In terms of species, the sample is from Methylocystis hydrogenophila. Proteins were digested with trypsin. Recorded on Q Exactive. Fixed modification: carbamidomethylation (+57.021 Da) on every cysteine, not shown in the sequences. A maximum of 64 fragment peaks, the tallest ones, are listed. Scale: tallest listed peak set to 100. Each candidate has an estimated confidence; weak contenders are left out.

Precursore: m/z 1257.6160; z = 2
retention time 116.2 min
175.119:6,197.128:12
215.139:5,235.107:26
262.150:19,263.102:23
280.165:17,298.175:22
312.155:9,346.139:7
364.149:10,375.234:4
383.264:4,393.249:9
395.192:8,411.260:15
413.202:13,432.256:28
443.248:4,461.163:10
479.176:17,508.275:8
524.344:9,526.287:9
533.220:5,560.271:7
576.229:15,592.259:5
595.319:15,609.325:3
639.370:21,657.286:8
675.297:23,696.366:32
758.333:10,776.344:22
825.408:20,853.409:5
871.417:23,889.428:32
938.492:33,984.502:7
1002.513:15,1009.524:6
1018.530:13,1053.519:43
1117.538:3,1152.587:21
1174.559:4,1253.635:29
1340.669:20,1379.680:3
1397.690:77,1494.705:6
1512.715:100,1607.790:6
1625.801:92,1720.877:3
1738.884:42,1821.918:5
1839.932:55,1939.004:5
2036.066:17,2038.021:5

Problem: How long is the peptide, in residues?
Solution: Its length is 23 residues.

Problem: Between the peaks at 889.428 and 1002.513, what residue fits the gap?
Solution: gap=113.085; residue=leucine or isoleucine (L/I); residue mass=113.084

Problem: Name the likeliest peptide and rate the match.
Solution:
1. DFTDPVTLLDGSTVDLETYGISR, very strong, 99%

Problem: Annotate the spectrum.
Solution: {"175.12": "y1", "197.13": "internal PV", "215.14": "internal TL", "235.11": "a2", "262.15": "y2", "263.10": "b2", "280.17": "internal PVT-18", "298.18": "internal PVT", "312.16": "internal DPV", "346.14": "b3-18", "364.15": "b3", "375.23": "y3", "411.26": "internal PVTL", "413.20": "internal TDPV", "432.26": "y4", "443.25": "internal TLLD", "461.16": "b4-18", "479.18": "b4", "524.34": "internal PVTLL", "576.23": "b5", "595.32": "y5", "639.37": "internal PVTLLD", "657.29": "b6-18", "675.30": "b6", "696.37": "y6", "758.33": "b7-18", "776.34": "b7", "825.41": "y7", "871.42": "b8-18", "889.43": "b8", "938.49": "y8", "984.50": "b9-18", "1002.51": "b9", "1009.52": "y19-18(2+)", "1018.53": "y19(2+)", "1053.52": "y9", "1117.54": "b10", "1152.59": "y10", "1174.56": "b11", "1253.64": "y11", "1340.67": "y12", "1379.68": "y13-18", "1397.69": "y13", "1494.71": "y14-18", "1512.72": "y14", "1607.79": "y15-18", "1625.80": "y15", "1720.88": "y16-18", "1738.88": "y16", "1821.92": "y17-18", "1839.93": "y17", "1939.00": "y18", "2036.07": "y19"}

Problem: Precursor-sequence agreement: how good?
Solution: The calculated m/z is 1257.6159, so the error is 0.0 ppm.